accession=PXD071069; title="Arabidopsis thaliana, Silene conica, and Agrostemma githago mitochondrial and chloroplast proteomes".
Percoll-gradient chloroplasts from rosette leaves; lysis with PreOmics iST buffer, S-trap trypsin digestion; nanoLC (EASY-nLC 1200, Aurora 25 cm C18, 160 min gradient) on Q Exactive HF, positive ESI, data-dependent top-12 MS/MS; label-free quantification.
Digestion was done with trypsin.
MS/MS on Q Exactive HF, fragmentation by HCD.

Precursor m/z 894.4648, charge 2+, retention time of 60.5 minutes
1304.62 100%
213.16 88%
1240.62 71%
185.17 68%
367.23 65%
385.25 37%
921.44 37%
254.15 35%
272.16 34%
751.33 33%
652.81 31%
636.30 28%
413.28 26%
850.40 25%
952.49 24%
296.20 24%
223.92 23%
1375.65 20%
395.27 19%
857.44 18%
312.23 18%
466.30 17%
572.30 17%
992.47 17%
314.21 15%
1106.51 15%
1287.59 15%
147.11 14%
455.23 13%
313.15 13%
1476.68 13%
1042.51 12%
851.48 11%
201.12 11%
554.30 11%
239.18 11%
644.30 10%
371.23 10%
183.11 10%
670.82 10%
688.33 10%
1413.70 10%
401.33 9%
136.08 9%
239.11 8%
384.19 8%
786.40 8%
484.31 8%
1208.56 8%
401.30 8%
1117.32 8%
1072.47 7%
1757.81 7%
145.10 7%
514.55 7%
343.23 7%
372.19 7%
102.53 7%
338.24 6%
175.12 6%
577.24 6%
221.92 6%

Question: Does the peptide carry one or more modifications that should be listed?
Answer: Yes, the following: oxidation on M14.

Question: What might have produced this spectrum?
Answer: VLVTAPTNAAVDNM(+15.99)VEK (high, 99%)

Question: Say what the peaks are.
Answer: y1 147.11 | int. VT-H2O 183.11 | a2 185.17 | int. VT 201.12 | b2 213.16 | int. VTA-H2O 254.15 | int. VTA 272.16 | int. LVT-H2O 296.20 | b3 312.23 | int. PTN 313.15 | int. LVT 314.21 | int. APTN 384.19 | int. LVTA 385.25 | b4-H2O 395.27 | b4 413.28 | int. PTNAA 455.23 | b5-H2O 466.30 | b5 484.31 | int. PTNAAV 554.30 | y5-CH4SO 572.30 | y5 636.30 | y12-NH3++ 644.30 | y12++ 652.81 | y13++ 688.33 | y6 751.33 | y7-CH4SO 786.40 | y7 850.40 | y8-CH4SO 857.44 | y8 921.44 | y9 992.47 | y10-CH4SO 1042.51 | y10 1106.51 | y12-CH4SO 1240.62 | y12-NH3 1287.59 | y12 1304.62 | y13 1375.65 | b14 1413.70

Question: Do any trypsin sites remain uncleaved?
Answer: There are none.

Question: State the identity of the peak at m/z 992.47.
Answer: m/z 992.47, ion y9, the last 9 residues (AAVDNMVEK), charge 1+.

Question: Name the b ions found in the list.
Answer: b2, b3, b4, b5 and b14.

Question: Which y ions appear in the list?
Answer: y1, y5, y6, y7, y8, y9, y10, y12 and y13.